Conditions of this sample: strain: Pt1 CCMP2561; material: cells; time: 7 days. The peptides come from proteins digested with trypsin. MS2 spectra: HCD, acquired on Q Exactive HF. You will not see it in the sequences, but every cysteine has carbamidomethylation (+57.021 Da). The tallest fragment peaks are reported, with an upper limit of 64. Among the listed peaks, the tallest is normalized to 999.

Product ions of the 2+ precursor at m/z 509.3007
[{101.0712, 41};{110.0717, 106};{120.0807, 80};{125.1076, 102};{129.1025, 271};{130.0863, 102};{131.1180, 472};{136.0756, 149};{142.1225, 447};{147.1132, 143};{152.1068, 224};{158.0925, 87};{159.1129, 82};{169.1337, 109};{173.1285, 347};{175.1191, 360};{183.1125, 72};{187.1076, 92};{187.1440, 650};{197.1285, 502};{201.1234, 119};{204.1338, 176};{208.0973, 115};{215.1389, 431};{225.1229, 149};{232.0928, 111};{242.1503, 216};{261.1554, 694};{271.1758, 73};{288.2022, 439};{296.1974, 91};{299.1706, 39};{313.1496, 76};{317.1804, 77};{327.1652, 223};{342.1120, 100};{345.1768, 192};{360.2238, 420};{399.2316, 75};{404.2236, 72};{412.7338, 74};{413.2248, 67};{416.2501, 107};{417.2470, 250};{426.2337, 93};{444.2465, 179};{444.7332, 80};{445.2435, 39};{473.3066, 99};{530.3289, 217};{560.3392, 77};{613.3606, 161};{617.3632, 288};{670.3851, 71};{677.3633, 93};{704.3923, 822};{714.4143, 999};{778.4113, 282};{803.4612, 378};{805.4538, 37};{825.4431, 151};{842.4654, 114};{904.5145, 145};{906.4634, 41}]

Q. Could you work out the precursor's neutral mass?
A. Mass (neutral) 1016.587 Da, computed as (m/z − 1.00728) × 2.

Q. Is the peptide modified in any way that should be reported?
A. No, nothing to report.

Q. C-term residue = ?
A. K, lysine.

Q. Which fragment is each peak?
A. 129.10 [y1-H2O] | 130.09 [y1-NH3] | 147.11 [y1] | 173.13 [TV-CO internal] | 183.11 [TV-H2O internal] | 187.11 [y2-NH3] | 187.14 [a2] | 197.13 [b2-H2O] | 201.12 [TV internal] | 204.13 [y2] | 215.14 [b2] | 232.09 [SGS internal] | 261.16 [y3] | 296.20 [b3-H2O] | 345.18 [TVSG internal] | 360.22 [y4] | 444.25 [y10-NH3^2+] | 473.31 [y5] | 560.34 [y6] | 617.36 [y7] | 704.39 [y8] | 803.46 [y9] | 904.51 [y10]

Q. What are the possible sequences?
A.
1. LTVSGSLVGGK: 99%

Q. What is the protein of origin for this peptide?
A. Enoyl reductase (ER) domain-containing protein (PHATRDRAFT_30246, B7GA85), residues 298 to 308.

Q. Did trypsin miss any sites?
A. No.